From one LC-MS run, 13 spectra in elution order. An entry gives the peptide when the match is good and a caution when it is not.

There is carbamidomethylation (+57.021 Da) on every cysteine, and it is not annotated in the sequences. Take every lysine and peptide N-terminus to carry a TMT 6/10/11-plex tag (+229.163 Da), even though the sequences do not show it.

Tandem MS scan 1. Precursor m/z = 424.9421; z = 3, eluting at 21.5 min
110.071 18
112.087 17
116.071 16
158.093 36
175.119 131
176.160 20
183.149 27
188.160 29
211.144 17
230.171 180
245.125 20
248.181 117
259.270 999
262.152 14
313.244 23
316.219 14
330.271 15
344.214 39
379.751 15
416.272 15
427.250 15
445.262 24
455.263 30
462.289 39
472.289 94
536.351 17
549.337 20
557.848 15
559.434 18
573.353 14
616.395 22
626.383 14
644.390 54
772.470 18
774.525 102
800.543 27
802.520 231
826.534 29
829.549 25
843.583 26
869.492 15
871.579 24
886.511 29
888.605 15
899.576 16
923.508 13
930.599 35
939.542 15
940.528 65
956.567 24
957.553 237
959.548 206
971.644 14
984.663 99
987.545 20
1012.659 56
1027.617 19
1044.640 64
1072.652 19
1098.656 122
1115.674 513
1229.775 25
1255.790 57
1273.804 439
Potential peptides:
1) KVNAQVR: 0.90
Monoisotopic mass: 1271.8079 Da | Intensity explained: 10% | From protein: Pyridoxal 5'-phosphate synthase subunit PdxS (pdxS, P37527) | Position in protein: 166-172
Peak annotations: 230.171 intact tag, 175.119 y1, 158.093 y1-NH3, 800.543 b3, 843.583 a4, 871.579 b4, 559.434 a1, 112.087 imm R-NH3
Another precursor seems to contribute: NTKPLSR (3+), giving 262.152 y2, 445.262 b2, 472.289 y4, 802.520 b3, 829.549 y5, 899.576 b4, 930.599 y6, 1012.659 b5

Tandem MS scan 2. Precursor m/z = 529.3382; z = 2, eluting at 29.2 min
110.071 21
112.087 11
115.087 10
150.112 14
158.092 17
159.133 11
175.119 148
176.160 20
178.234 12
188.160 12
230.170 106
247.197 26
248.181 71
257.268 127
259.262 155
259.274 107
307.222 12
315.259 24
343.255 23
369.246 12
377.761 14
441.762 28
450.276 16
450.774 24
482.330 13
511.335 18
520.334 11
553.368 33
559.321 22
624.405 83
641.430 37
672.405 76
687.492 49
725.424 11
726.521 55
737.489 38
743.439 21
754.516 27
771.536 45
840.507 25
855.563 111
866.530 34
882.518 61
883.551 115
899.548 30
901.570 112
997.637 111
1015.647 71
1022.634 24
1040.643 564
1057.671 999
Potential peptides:
1) RIAALER: 0.99
Monoisotopic mass: 1056.6607 Da | Intensity explained: 51% | From protein: Protein YxeE (yxeE, P54944) | Position in protein: 46-52
Peak annotations: 1057.671 precursor, 175.119 y1, 883.551 b6, 855.563 a6, 230.170 intact tag, 624.405 b4-NH3, 672.405 y6, 726.521 a5, 737.489 b5-NH3, 641.430 b4, 866.530 b6-NH3, 553.368 b3-NH3, 754.516 b5, 559.321 y5, 158.092 y1-NH3, 377.761 b5^2, 482.330 b2-NH3, 369.246 b5-NH3^2, 520.334 precursor-H2O^2, 112.087 imm R-NH3

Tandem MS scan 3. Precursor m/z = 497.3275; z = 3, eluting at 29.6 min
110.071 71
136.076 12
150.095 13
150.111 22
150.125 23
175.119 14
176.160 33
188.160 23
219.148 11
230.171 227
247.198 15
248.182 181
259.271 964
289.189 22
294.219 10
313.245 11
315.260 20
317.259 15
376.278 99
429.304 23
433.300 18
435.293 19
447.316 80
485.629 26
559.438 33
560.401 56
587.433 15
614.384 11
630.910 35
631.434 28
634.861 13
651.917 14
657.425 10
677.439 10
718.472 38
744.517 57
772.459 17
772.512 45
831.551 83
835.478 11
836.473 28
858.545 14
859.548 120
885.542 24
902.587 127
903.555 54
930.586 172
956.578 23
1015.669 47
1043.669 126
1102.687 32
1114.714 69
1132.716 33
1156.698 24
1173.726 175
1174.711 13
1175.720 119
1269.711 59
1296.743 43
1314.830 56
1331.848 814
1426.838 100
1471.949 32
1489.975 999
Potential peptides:
1) KGQSALAK: 0.99
Monoisotopic mass: 1488.9596 Da | Intensity explained: 44% | From protein: ABC transporter glutamine-binding protein GlnH (glnH, O34563) | Position in protein: 237-244
Peak annotations: 1489.975 precursor, 230.171 intact tag, 930.586 b5, 902.587 a5, 1043.669 b6, 859.548 b4, 376.278 y1, 831.551 a4, 447.316 y2, 1114.714 b7, 744.517 a3, 560.401 y3, 903.555 y7, 1015.669 a6, 772.512 b3, 718.472 y5, 559.438 a1, 631.434 y4, 885.542 y7-H2O, 429.304 y2-H2O, 587.433 b1, 294.219 b1^2

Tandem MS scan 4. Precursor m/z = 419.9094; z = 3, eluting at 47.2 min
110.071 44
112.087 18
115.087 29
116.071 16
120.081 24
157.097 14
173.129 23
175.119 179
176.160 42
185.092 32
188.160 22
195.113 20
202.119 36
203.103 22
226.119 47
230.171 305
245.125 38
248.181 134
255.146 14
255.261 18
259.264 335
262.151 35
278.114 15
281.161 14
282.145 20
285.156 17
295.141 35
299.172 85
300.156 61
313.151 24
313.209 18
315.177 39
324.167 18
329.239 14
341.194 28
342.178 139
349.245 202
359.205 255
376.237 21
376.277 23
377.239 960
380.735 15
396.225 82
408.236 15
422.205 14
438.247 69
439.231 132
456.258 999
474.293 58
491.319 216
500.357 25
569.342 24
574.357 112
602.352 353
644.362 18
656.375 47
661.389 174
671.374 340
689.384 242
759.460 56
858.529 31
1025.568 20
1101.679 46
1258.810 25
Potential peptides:
1) FPQSIPPSR: 0.99
Monoisotopic mass: 1256.7080 Da | Intensity explained: 75% | From protein: Uncharacterized FAD-linked oxidoreductase YvdP (yvdP, O06997) | Position in protein: 439-447
Peak annotations: 456.258 y4, 377.239 b1, 602.352 b3, 671.374 b4-H2O, 230.171 intact tag, 359.205 y3, 689.384 b4, 349.245 a1, 175.119 y1, 661.389 a4, 342.178 y3-NH3, 439.231 y4-NH3, 574.357 a3, 438.247 y4-H2O, 474.293 b2, 226.119 internal PQ, 656.375 y6, 245.125 y2-NH3, 262.151 y2, 295.141 internal PQS-H2O, 185.092 internal PS, 341.194 y3-H2O, 120.081 imm F, 569.342 y5, 313.151 internal PQS, 282.145 internal PPS, 195.113 internal PP, 112.087 imm R-NH3, 157.097 internal PS-CO

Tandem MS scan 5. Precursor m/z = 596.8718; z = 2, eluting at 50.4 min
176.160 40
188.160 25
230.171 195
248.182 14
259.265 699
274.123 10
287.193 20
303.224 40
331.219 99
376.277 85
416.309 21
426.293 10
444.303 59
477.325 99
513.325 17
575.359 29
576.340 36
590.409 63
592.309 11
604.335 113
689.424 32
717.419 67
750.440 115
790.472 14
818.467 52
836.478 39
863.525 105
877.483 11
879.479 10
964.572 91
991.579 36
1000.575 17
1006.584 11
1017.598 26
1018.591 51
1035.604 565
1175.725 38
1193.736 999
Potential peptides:
1) LAAGFQK: 0.45
2) GSVELTK as its M+1 isotope: 0.10
3) none of these: 0.45
The fragments do not clearly separate these candidates.
Peak annotations (first sequence): 230.171 intact tag, 376.277 y1, 689.424 b5

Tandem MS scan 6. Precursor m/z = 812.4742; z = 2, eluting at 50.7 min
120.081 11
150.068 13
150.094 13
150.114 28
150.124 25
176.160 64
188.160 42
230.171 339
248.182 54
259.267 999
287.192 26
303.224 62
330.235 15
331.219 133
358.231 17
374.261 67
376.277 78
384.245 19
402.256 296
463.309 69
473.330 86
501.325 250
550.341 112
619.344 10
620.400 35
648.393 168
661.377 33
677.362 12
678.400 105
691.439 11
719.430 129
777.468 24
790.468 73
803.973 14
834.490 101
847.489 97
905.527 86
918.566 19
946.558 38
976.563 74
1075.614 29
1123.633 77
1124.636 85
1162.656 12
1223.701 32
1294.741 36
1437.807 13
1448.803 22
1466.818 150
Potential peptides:
1) TAVFAAGVQSSK: 0.99
Monoisotopic mass: 1622.9398 Da | Intensity explained: 63% | From protein: RNA-binding protein KhpA (khpA, O31738) | Position in protein: 62-73
Peak annotations: 230.171 intact tag, 402.256 b2, 501.325 b3, 648.393 b4, 331.219 b1, 719.430 b5, 550.341 y3, 678.400 y4, 834.490 y6, 847.489 b7, 473.330 a3, 905.527 y7, 1124.636 y9 isotope, 376.277 y1, 1123.633 y9, 976.563 y8, 790.468 b6, 463.309 y2, 374.261 a2, 303.224 a1, 946.558 b8, 620.400 a4, 661.377 y4-NH3, 777.468 y5, 918.566 a8, 384.245 b2-H2O, 803.973 precursor-NH3^2, 120.081 imm F, 691.439 a5

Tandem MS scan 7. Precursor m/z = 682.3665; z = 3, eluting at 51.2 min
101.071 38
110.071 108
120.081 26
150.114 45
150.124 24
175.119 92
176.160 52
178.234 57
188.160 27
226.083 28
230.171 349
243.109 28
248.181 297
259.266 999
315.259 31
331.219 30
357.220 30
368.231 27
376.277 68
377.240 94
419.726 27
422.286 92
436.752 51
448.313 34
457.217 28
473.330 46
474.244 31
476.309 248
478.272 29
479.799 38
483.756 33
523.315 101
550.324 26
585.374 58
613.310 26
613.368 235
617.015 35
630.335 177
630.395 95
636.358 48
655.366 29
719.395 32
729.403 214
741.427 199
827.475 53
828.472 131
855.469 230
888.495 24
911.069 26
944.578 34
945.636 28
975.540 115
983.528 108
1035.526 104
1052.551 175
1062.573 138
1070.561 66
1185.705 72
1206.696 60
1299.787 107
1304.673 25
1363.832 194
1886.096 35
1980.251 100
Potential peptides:
1) FVHQNQSFVVGVNANR: 0.99
Monoisotopic mass: 2044.0805 Da | Intensity explained: 50% | From protein: Sporulation-killing factor biosynthesis protein SkfC (skfC, O31425) | Position in protein: 99-114
Peak annotations: 230.171 intact tag, 476.309 b2, 613.368 b3, 855.469 b5, 729.403 y7, 741.427 b4, 630.335 y6, 1052.551 b7-H2O, 1062.573 y10, 828.472 y8, 975.540 y9, 983.528 b6, 110.071 imm H, 377.240 b1, 175.119 y1, 1070.561 b7, 585.374 a3, 827.475 a5, 101.071 imm Q, 448.313 a2, 483.756 b6-NH3^2, 474.244 y4, 457.217 y4-NH3, 243.109 internal QN, 419.726 b5-NH3^2, 613.310 y6-NH3, 120.081 imm F, 1304.673 y12

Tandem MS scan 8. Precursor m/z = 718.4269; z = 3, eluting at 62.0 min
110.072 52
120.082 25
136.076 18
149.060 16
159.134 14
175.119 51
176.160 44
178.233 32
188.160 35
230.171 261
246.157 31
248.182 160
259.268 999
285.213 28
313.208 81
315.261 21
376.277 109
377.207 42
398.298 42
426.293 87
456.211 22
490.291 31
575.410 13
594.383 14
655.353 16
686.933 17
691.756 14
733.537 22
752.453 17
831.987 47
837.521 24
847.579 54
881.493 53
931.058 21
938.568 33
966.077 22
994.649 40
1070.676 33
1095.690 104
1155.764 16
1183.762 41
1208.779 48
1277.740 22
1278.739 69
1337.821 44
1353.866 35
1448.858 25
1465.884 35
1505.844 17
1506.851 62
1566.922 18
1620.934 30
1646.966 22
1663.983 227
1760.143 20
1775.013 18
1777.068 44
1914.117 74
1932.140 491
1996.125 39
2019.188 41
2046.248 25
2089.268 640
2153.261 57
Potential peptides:
1) M[+15.9949]LPTQEITFNKK: 0.99
Monoisotopic mass: 2152.2534 Da | Intensity explained: 28% | From protein: Sporulation protein YdcC (ydcC, P96619) | Position in protein: 159-170
Peak annotations: 230.171 intact tag, 1663.983 y10, 376.277 y1, 1095.690 y5, 426.293 b2-CH4SO, 2153.261 precursor, 847.579 y3, 881.493 b6-CH4SO, 1208.779 y6, 1337.821 y7, 1777.068 y11, 377.207 b1, 994.649 y4, 1465.884 y8, 490.291 b2, 1448.858 y8-NH3, 120.082 imm F, 733.537 y2, 1646.966 y10-NH3, 1566.922 y9, 752.453 b5-CH4SO

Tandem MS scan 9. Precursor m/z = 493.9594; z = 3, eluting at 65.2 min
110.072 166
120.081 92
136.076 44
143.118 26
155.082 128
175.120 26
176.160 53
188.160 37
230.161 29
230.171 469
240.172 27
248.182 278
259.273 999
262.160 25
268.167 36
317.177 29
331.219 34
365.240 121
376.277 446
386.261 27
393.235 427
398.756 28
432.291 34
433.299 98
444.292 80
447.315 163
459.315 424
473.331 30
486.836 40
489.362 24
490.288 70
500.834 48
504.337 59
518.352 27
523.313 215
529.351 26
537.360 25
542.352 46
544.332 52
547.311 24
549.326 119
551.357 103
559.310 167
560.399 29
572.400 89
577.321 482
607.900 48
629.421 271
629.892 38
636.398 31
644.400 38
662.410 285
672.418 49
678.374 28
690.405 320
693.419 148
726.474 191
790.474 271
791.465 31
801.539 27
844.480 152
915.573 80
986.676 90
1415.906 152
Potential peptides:
1) YPSLPGIM[+15.9949]K: 0.99
Monoisotopic mass: 1478.8573 Da | Intensity explained: 58% | From protein: Electron transfer flavoprotein subunit beta (etfB, P94550) | Position in protein: 185-193
Peak annotations: 577.321 b3, 230.171 intact tag, 376.277 y1, 393.235 b1, 459.315 y2-CH4SO, 690.405 b4, 662.410 a4, 629.421 y4-CH4SO, 790.474 y5, 523.313 y2, 726.474 y5-CH4SO, 559.310 b3-H2O, 844.480 b6, 693.419 y4, 365.240 a1, 549.326 a3, 572.400 y3-CH4SO, 490.288 b2, 136.076 imm Y, 268.167 internal LPG, 636.398 y3, 230.161 y2-CH4SO^2, 262.160 y2^2

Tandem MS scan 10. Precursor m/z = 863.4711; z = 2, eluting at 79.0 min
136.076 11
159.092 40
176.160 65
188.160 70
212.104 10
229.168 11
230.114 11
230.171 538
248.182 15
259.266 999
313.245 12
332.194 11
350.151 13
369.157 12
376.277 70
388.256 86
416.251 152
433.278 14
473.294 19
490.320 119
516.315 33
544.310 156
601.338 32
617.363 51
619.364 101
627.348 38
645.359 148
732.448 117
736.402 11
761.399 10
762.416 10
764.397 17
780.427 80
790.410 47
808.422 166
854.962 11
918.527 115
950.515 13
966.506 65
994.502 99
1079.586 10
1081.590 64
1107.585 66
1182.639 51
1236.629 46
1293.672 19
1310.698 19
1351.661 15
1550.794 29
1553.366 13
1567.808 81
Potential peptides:
1) WQTYWLENK: 0.99
Monoisotopic mass: 1724.9292 Da | Intensity explained: 64% | From protein: Leucine--tRNA ligase (leuS, P36430) | Position in protein: 12-20
Peak annotations: 230.171 intact tag, 808.422 b4, 544.310 b2, 416.251 b1, 645.359 b3, 490.320 y2, 732.448 y4, 918.527 y5, 619.364 y3, 994.502 b5, 388.256 a1, 780.427 a4, 376.277 y1, 1107.585 b6, 966.506 a5, 1081.590 y6, 1182.639 y7, 617.363 a3, 790.410 b4-H2O, 1236.629 b7, 159.092 imm W, 627.348 b3-H2O, 516.315 a2, 473.294 y2-NH3, 1310.698 y8, 1293.672 y8-NH3, 350.151 internal YW, 136.076 imm Y, 854.962 precursor-NH3^2, 230.114 internal QT, 1079.586 a6, 212.104 internal QT-H2O

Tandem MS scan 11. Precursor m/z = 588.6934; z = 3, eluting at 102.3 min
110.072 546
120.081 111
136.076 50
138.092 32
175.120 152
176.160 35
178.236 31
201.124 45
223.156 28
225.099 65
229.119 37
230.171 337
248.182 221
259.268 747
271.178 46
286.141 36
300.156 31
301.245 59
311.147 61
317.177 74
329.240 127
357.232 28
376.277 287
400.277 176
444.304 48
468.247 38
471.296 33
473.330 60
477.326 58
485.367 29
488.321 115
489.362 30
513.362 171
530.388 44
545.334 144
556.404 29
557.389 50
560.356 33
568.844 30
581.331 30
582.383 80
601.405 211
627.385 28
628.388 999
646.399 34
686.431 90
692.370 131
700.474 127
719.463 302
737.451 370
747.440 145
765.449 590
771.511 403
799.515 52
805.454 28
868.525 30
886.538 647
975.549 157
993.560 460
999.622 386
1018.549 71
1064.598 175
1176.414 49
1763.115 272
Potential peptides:
1) VALDHLDAVISLIR: 0.99
Monoisotopic mass: 1763.0508 Da | Intensity explained: 66% | From protein: DNA gyrase subunit A (gyrA, P05653) | Position in protein: 385-398
Peak annotations: 628.388 b4, 886.538 y8, 765.449 b5, 110.072 imm H, 993.560 b7, 771.511 y7, 999.622 y9, 737.451 a5, 230.171 intact tag, 601.405 y5, 400.277 b2, 1064.598 b8, 513.362 b3, 975.549 b7-H2O, 175.120 y1, 747.440 b5-H2O, 700.474 y6, 329.240 b1, 488.321 y4, 301.245 a1, 271.178 y2-NH3, 201.124 internal IS, 229.119 internal LD, 286.141 internal DAV, 471.296 y4-NH3, 300.156 internal ALD, 568.844 y10^2, 868.525 y8-H2O, 485.367 a3

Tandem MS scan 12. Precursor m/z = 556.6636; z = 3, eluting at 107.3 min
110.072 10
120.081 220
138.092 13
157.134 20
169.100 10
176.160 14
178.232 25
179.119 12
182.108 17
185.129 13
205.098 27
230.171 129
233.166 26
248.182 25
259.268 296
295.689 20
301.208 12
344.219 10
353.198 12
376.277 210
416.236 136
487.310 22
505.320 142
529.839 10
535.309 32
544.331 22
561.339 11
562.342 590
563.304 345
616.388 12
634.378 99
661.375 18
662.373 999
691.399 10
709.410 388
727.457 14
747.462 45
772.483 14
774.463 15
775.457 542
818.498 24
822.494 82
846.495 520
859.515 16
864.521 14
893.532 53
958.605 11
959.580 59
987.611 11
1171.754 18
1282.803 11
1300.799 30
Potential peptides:
1) ADFVIALFGEK: 0.99
Monoisotopic mass: 1666.9700 Da | Intensity explained: 87% | From protein: Uncharacterized protein YtoQ (ytoQ, O34305) | Position in protein: 78-88
Peak annotations: 662.373 b4, 562.342 y3, 775.457 b5, 846.495 b6, 709.410 y4, 563.304 b3, 120.081 imm F, 376.277 y1, 505.320 y2, 416.236 b2, 230.171 intact tag, 634.378 a4, 822.494 y5, 959.580 b7, 893.532 y6, 747.462 a5, 535.309 a3, 205.098 internal FG, 818.498 a6, 544.331 y3-H2O, 487.310 y2-H2O, 157.134 internal IA-CO, 185.129 internal IA, 301.208 b1, 691.399 y4-H2O

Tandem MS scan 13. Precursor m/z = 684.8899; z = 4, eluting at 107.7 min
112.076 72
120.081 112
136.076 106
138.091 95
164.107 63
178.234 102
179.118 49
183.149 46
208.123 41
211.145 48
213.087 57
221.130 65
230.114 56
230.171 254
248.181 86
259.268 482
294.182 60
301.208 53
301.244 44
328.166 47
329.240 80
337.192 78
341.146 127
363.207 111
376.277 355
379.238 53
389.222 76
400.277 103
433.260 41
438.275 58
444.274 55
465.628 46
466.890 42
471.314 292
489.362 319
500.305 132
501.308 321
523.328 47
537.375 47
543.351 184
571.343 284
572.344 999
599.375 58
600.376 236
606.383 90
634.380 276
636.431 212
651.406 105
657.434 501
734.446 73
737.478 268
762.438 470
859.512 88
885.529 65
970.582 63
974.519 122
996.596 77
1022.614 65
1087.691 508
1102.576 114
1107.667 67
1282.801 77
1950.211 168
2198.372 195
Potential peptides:
1) GIAYQPDQPLTAGPFTITFLK: 0.99
Monoisotopic mass: 2735.5304 Da | Intensity explained: 35% | From protein: Probable metallo-hydrolase YhfI (yhfI, O07607) | Position in protein: 111-131
Peak annotations: 762.438 b5, 376.277 y1, 489.362 y2, 471.314 b3, 634.380 b4, 737.478 y4, 230.171 intact tag, 636.431 y3, 341.146 internal QPD, 974.519 b7, 1102.576 b8, 120.081 imm F, 136.076 imm Y, 400.277 b2, 606.383 a4, 734.446 a5, 230.114 internal TAG

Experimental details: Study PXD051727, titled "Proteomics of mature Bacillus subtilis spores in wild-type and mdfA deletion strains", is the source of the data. Biological source: Bacillus subtilis PY79. The study asks how metabolic differentiation during sporulation, which depends on the mdfA (yjbA) gene, affects the proteome of mature Bacillus subtilis spores. Wild-type and mdfA deletion spores were labelled with two TMT10plex tags (129C and 130N), combined, and split into eight high-pH reversed-phase fractions. Experimental condition: strain: PY79; material: mature spores; extract: high pH reversed-phase peptide fraction; fraction: 7. The digesting enzyme was trypsin. MS/MS acquired on Orbitrap Fusion.